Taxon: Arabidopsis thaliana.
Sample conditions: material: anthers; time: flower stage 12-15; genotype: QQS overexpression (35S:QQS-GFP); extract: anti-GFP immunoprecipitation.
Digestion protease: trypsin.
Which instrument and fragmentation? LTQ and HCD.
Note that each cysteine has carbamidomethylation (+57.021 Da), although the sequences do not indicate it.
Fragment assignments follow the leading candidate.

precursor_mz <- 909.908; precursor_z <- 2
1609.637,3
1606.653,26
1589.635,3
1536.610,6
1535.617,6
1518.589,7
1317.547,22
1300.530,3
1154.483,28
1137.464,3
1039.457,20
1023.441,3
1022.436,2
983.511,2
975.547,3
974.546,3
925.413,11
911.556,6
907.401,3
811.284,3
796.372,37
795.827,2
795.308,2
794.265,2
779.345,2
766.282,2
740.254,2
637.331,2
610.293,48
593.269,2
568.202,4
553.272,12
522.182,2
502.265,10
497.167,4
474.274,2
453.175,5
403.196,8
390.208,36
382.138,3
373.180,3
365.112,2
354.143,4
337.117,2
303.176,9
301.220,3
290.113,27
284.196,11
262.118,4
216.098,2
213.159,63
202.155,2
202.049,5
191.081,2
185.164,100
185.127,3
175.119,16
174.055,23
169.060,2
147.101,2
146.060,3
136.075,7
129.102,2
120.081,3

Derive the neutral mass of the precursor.
1817.801 Da, i.e. (m/z − 1.00728) × 2.

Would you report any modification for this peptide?
Yes. Modification list: dioxidation on W4.

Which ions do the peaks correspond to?
136.075: immonium Y | 175.119: y1 | 185.127: int(IA) | 185.164: a2 | 213.159: b2 | 216.098: int(SQ) | 262.118: int(AW[+31.9898]-CO) | 284.196: b3 | 290.113: int(AW[+31.9898]) | 303.176: y2 | 354.143: int(W[+31.9898]Y-CO) | 373.180: y3-NH3 | 382.138: int(W[+31.9898]Y) | 390.208: y3 | 403.196: int(IAW[+31.9898]) | 453.175: int(AW[+31.9898]Y) | 474.274: a4 | 497.167: int(W[+31.9898]YD) | 502.265: b4 | 522.182: int(YDNE) | 553.272: y4 | 568.202: int(AW[+31.9898]YD) | 593.269: y5-NH3 | 610.293: y5 | 779.345: y6-NH3 | 796.372: y6 | 907.401: y7-H2O | 925.413: y7 | 1022.436: y8-NH3 | 1023.441: b8 | 1039.457: y8 | 1137.464: y9-NH3 | 1154.483: y9 | 1300.530: y10-NH3 | 1317.547: y10 | 1518.589: y11-NH3 | 1535.617: y11 | 1536.610: y11 isotope | 1589.635: y12-NH3 | 1606.653: y12

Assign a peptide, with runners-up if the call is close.
VIAW[+31.9898]YDNEWGYSQR (confidence 0.90)

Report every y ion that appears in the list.
y1, y2, y3, y4, y5, y6, y7, y8, y9, y10, y11 and y12.

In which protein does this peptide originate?
Glyceraldehyde-3-phosphate dehydrogenase GAPA1, chloroplastic (GAPA1, P25856), residues 370 to 383; number of other genes with the same peptide: 5.

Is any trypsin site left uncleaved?
It has none.

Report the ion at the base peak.
Identity of m/z 185.164: a2 - the first 2 residues (VI), charge 1+, minus CO.